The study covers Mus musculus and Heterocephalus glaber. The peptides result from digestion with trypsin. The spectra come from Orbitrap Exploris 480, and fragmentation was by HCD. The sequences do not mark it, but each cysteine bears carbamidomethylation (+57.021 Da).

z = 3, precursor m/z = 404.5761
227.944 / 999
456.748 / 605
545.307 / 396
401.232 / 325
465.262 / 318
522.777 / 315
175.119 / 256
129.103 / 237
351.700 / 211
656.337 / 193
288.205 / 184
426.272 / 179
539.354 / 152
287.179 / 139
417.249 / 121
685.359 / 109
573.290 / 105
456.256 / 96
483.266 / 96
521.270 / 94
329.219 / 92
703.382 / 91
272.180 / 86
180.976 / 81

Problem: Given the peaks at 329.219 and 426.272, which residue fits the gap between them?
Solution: The peaks are 97.053 apart, matching proline (P) with residue mass 97.053.

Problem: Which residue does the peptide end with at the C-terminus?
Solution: Arginine (R)

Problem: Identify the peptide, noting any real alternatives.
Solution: KVTPLQQELR (secure, 99%)

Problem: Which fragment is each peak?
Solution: 175.119 [y1], 288.205 [y2], 329.219 [b3], 417.249 [y3], 426.272 [b4], 539.354 [b5], 545.307 [y4], 656.337 [y5-NH3]